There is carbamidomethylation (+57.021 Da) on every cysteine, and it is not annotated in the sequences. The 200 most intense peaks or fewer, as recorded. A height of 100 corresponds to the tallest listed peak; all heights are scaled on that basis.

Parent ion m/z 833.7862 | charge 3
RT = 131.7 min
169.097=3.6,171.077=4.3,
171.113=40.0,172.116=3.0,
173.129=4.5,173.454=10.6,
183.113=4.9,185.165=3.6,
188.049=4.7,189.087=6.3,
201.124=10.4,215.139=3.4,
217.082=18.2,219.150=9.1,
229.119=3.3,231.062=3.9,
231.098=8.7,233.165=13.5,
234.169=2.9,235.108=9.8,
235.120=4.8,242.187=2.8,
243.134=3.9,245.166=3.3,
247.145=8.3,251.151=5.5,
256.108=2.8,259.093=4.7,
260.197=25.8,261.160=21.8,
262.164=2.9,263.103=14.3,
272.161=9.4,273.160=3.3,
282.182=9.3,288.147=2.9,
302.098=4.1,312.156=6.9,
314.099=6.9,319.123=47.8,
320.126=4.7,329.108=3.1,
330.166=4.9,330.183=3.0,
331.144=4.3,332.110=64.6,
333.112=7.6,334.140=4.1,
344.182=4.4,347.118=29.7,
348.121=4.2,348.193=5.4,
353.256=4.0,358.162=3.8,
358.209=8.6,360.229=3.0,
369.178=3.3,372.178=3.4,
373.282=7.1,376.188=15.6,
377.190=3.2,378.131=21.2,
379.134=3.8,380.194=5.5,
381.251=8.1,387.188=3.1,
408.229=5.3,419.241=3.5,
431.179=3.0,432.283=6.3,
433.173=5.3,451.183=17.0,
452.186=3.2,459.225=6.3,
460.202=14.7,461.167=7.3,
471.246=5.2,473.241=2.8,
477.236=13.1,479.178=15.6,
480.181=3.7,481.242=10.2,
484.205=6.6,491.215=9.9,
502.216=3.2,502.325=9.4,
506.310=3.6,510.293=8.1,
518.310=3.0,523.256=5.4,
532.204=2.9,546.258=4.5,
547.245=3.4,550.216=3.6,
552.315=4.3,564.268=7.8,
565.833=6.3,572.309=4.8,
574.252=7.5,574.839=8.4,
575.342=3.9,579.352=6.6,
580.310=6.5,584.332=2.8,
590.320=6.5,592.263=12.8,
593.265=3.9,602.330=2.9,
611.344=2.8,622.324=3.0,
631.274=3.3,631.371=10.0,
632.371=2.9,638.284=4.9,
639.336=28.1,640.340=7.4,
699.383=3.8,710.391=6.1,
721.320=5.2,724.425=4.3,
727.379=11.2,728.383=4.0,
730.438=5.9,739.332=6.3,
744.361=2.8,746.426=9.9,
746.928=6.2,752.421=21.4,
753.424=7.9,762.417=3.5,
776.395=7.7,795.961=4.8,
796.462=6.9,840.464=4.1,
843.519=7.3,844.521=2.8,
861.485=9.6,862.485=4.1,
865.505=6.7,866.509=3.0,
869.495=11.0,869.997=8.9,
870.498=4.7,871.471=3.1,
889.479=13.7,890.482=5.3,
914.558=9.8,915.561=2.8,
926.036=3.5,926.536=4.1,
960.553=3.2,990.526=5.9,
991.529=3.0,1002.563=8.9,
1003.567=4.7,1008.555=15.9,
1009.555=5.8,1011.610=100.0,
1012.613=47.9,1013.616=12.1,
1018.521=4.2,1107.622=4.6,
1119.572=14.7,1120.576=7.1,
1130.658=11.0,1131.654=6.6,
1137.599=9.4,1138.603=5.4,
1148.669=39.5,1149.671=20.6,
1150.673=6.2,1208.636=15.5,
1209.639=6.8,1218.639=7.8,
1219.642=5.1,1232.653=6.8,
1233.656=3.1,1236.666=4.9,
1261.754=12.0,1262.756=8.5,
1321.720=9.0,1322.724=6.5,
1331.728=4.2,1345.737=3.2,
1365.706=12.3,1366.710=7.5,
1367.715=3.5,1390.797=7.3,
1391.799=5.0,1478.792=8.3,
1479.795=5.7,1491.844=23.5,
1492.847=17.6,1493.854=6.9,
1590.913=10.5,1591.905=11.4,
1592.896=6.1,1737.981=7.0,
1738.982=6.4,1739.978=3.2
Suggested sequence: AVTDDFLFVTEIHPALVEEILK (prob. 99%)
Mods: none
Chemical formula: C117H183N25O35
Matched intensity: 53%
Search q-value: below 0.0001
Source protein: peptidylprolyl isomerase (HMPREF0397_1431, D5RDZ6)
Location: 117-138
Taxon: Fusobacterium nucleatum
Order not fixed by the main ion series: A1-V2, L21-K22
Peak annotations:
171.113 → b2
172.116 → b2 M+1
242.187 → y2-H2O
260.197 → y2
272.161 → b3
282.182 → internal-PAL
312.156 → internal-VTE-H2O
314.099 → internal-TDD-H2O
330.166 → internal-VTE
330.183 → internal-FVT-H2O
332.110 → internal-TDD
333.112 → internal-TDD M+1
344.182 → internal-TEI
348.193 → internal-FVT
358.162 → internal-VEE
360.229 → internal-LFV
369.178 → b4-H2O
372.178 → internal-EEI
373.282 → y3
376.188 → internal-DFL
377.190 → internal-DFL M+1
378.131 → internal-DDF
379.134 → internal-DDF M+1
380.194 → internal-EIH
381.251 → internal-PALV
387.188 → b4
408.229 → internal-FLF
419.241 → internal-IHPA
431.179 → internal-VTDD
471.246 → internal-LVEE
477.236 → internal-FVTE
479.178 → internal-TDDF
480.181 → internal-TDDF M+1
481.242 → internal-TEIH
484.205 → b5-H2O
491.215 → internal-DDFL
502.216 → b5
502.325 → y4
506.310 → y9²⁺
510.293 → internal-PALVE
523.256 → internal-DFLF
565.833 → y10-H2O²⁺
574.839 → y10²⁺
575.342 → y10²⁺ M+1
631.274 → b6-H2O
631.371 → y5
632.371 → y5 M+1
639.336 → internal-PALVEE
640.340 → internal-PALVEE M+1
730.438 → y6
744.361 → b7-H2O
746.426 → y13²⁺
746.928 → y13²⁺ M+1
795.961 → y14²⁺
796.462 → y14²⁺ M+1
843.519 → y7
844.521 → y7 M+1
869.495 → y15²⁺
869.997 → y15²⁺ M+1
870.498 → y15²⁺ M+2
914.558 → y8
915.561 → y8 M+1
926.036 → y16²⁺
926.536 → y16²⁺ M+1
1011.610 → y9
1012.613 → y9 M+1
1013.616 → y9 M+2
1130.658 → y10-H2O
1131.654 → y10-H2O M+1
1148.669 → y10
1149.671 → y10 M+1
1150.673 → y10 M+2
1261.754 → y11
1262.756 → y11 M+1
1390.797 → y12
1391.799 → y12 M+1
1491.844 → y13
1492.847 → y13 M+1
1493.854 → y13 M+2
1590.913 → y14
1591.905 → y14 M+1
1592.896 → y14 M+2
1737.981 → y15
1738.982 → y15 M+1
1739.978 → y15 M+2

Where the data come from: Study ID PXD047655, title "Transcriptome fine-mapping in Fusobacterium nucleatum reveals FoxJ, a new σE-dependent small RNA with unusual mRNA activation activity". The sample was sourced from Fusobacterium nucleatum subsp. nucleatum ATCC 23726. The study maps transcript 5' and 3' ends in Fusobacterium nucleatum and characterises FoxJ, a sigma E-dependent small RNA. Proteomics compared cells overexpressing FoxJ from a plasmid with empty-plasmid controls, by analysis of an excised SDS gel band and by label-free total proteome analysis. Conditions of this sample: strain: ATCC 23726; material: cells; genome: NZ_CP028109.1. Protease for the digest: trypsin. The mass spectrometer used was Orbitrap Fusion, with HCD as the fragmentation method.